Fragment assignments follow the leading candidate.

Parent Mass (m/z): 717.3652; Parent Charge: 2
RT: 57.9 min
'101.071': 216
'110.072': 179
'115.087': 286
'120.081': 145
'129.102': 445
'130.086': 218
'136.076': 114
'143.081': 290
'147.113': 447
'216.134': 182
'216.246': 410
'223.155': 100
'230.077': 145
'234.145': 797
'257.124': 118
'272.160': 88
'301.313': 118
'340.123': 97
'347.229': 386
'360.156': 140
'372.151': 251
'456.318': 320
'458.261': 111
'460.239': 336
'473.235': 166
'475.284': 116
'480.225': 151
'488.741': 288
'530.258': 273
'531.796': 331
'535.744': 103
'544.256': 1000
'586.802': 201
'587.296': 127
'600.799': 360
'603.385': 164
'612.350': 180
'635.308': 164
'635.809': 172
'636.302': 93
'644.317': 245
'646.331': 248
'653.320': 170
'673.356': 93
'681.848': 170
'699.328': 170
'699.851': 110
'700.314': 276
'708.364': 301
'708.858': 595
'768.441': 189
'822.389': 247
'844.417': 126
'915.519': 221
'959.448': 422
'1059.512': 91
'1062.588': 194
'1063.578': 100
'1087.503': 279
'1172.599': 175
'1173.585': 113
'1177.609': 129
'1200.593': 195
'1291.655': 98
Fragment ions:
147.113  y1
234.145  y2
347.229  y3
475.284  y4
612.350  y5
768.441  y6
915.519  y7
458.261  y7++
1062.588  y8
531.796  y8++
1177.609  y9
1291.655  y10
646.331  y10++
681.848  y11++
143.081  b2
257.124  b3
372.151  b4
822.389  b7
959.448  b8
480.225  b8++
1087.503  b9
544.256  b9++
1200.593  b10
600.799  b10++
644.317  b11++
129.102  y1-H2O
130.086  y1-NH3
216.134  y2-H2O
535.744  b9-NH3++
635.308  b11-H2O++
635.809  b11-NH3++
115.087  a2
1059.512  a9
1172.599  a10
708.364  precursor-H2O++
708.858  precursor-NH3++
230.077  internal-ND
101.071  imm(Q)
110.072  imm(H)
120.081  imm(F)
Top candidate: AANDFFRHQLSK (secure)
Molecular formula: C64H96N20O18 | Monoisotopic mass: 1432.7211 Da | Intensity explained: 72% | Protein match: Mitochondrial glutamate carrier 1 (Slc25a22, Q9D6M3) | Precursor neutral mass: 1432.716 Da | Peptide ends: one end was not made by the enzyme | Residues the ladder does not order: none

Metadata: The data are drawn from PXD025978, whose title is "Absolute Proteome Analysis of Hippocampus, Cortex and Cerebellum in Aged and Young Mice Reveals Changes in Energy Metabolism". Source organism: Mus musculus. Experimental condition: strain: C57BL/10J; extract: SDS lysate, MED FASP LysC and trypsin digest. Protease for the digest: trypsin. Tandem mass spectra were obtained on Q Exactive HF by means of HCD fragmentation.